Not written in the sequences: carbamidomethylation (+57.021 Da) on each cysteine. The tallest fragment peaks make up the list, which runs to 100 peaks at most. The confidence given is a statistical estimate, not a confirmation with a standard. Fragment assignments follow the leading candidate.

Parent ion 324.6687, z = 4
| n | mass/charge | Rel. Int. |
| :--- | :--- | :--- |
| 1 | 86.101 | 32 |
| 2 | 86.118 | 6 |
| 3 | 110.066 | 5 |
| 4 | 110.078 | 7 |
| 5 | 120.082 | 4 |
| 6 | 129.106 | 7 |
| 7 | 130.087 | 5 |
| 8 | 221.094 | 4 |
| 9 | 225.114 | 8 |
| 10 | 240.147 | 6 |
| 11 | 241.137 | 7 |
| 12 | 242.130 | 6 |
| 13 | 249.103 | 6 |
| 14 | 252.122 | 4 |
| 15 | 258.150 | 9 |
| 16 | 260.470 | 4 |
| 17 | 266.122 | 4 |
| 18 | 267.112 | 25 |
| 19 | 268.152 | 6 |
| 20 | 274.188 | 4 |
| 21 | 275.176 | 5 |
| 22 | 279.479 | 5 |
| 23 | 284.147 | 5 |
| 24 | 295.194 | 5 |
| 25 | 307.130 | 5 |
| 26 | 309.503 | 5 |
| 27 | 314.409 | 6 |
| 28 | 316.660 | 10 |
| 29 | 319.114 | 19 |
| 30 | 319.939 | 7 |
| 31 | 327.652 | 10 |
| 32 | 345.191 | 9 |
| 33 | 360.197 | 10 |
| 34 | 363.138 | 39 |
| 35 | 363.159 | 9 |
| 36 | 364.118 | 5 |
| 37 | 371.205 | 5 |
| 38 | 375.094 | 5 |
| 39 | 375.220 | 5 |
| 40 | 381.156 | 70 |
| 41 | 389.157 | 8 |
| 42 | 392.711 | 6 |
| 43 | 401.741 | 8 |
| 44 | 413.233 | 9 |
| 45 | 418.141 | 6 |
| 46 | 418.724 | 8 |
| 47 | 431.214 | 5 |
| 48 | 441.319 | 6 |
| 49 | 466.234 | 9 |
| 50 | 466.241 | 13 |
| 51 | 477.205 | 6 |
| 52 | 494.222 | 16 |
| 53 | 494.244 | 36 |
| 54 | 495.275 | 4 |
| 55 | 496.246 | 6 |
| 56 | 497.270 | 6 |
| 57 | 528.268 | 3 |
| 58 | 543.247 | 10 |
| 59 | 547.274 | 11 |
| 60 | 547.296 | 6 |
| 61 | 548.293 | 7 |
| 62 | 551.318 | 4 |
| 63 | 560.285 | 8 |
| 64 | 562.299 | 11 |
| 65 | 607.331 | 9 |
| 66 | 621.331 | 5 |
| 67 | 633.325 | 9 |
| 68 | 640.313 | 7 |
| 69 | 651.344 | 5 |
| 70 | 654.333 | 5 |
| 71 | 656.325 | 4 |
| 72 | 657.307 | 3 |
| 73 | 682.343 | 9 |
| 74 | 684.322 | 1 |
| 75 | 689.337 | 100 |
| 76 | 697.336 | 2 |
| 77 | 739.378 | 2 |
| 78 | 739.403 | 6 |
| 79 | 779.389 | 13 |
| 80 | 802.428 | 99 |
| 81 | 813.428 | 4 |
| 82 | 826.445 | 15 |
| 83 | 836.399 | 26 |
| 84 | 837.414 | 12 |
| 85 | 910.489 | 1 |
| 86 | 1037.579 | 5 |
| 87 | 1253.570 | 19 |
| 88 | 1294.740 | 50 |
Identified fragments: y2 +QK = 275.18; y5²⁺ +HGY = 316.66; y6 +G = 689.34; y7 +I = 802.43; y7³⁺ = 268.15; b2 +HE = 267.11; b3 +N = 381.16; b4 +I = 494.24; b5 +I = 607.33; y1-NH3 = 130.09; y2-NH3 = 258.15; b2-H2O = 249.10; b3-H2O = 363.14; b3-NH3 = 364.12; b4-NH3 = 477.21; int. GY = 221.09
Hits: {"HENIIGHGYQK": "95%"}
Cleavages seen: 6 of 10; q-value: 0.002; Source protein: Probable malate:quinone oxidoreductase (mqo, A0ABD7CA82); Species: Helicobacter pylori

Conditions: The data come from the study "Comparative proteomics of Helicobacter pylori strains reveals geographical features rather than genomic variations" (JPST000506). Sample conditions: organism: Helicobacter pylori. The sample was digested using trypsin.